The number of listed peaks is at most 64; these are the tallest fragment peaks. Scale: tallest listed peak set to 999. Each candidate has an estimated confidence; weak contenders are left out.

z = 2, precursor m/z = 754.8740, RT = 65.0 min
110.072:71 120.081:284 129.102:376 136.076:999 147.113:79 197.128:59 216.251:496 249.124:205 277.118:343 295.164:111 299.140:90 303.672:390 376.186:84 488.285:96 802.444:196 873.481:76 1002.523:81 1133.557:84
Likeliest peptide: FEVMEASANGVGGLK
Confidence: 0.90
Alternative assignments: none
Modified residues: none; Formula: C65H105N17O22S; Theoretical neutral mass: 1507.7341 Da; Intensity explained: 44%; Cleavages seen: 6 of 14; Protein match: Peptide chain release factor 1 (prfA, Q8DU64); Position in protein: 148-162; Neutral mass: 1507.733 Da
Assignments: 147.113 [y1], 802.444 [y9], 873.481 [y10], 1002.523 [y11], 1133.557 [y12], 277.118 [b2], 376.186 [b3], 129.102 [y1-H2O], 249.124 [a2], 120.081 [Imm-F]

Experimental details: Organism: Streptococcus mutans serotype C. Sample details: material: cytoplasmic membrane; medium: Terleckyj defined medium; genotype: wild type. The enzyme used for digestion was trypsin. Instrument = Q Exactive HF.